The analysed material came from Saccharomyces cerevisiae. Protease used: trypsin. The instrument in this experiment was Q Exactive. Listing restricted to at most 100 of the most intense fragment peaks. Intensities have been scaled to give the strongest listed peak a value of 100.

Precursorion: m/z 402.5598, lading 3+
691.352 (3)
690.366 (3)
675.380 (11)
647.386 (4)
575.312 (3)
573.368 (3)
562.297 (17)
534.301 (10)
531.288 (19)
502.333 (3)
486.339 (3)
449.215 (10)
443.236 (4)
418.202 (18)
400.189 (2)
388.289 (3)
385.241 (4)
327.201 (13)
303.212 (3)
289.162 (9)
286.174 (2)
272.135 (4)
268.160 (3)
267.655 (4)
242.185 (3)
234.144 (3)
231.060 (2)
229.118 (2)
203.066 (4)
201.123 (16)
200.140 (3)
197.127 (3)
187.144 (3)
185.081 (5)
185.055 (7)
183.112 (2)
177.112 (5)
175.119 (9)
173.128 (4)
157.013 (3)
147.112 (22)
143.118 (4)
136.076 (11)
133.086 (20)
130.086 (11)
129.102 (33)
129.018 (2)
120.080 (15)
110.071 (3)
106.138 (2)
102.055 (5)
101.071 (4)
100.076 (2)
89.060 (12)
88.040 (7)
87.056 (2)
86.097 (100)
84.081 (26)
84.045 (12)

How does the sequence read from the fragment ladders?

With m/z 402.5598 and charge 3+, the precursor has a neutral mass of 1204.658 Da.

The y series goes from the C-terminus, and its starting value is water plus a proton (19.018):
y1 175.119: +156.101 = R
y2 289.162: +114.043 = N
y3 418.202: +129.040 = E
y4 531.288: +113.086 = L/I
Remaining mass between the last y ion and MH+: 674.38 = an unresolved gap

b series, reading in from the N-terminus, initial value a proton (1.007):
b? 449.215: +448.208 = an unresolved gap
b? 562.297: +113.082 = L/I
b? 675.380: +113.083 = L/I

These steps get as far as <448.208>LLLENR, leaving the gaps open. L stands for leucine or isoleucine, which have the same mass.

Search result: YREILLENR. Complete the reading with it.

The gap of 448.208 is YRE, calculated 448.207.
Total: 1204.656 Da calculated, 1204.658 Da from the precursor.

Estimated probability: 99%
Peaks accounted for: Imm-E-H2O at 84.045, Imm-L/I at 86.097, Imm-N at 87.056, Imm-E at 102.055, Imm-Y at 136.076, y1 at 175.119, y2-NH3 at 272.135, y2 at 289.162, y3-H2O at 400.189, y3 at 418.202, b3 at 449.215, y4 at 531.288, a4 at 534.301, b4 at 562.297, a5 at 647.386, b5 at 675.380